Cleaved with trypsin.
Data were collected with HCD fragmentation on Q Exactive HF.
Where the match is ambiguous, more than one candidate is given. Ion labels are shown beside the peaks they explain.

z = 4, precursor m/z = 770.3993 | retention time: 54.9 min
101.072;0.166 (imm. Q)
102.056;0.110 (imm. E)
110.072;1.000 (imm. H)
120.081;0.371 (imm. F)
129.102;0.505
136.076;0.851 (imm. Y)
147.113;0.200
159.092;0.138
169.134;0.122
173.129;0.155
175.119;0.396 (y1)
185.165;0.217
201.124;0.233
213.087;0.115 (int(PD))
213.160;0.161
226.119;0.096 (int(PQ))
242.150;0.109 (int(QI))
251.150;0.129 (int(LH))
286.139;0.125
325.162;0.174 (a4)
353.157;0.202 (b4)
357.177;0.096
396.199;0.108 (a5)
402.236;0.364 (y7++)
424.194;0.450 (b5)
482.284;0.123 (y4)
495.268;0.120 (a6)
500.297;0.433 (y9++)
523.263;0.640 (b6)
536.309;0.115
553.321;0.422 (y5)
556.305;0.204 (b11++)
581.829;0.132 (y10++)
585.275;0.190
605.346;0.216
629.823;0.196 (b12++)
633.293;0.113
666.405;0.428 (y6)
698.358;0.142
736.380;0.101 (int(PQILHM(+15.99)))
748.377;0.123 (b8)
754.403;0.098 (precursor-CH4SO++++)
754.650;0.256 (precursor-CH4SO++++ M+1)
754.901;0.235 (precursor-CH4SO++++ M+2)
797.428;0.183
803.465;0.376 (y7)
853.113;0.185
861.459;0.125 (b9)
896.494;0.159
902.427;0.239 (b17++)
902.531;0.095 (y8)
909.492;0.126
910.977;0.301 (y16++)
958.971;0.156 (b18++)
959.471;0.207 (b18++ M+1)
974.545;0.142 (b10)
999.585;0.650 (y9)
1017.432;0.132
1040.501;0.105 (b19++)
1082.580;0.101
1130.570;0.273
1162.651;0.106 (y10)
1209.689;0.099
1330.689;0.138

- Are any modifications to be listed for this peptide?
  Yes, list oxidation on M12.

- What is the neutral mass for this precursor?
  By the relation M = (m/z − 1.00728) × 4, M is 3077.568 Da.

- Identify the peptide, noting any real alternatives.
  SGAHAVPQILHM(+15.99)PDFEGLYPVHLAVHAR (almost certain)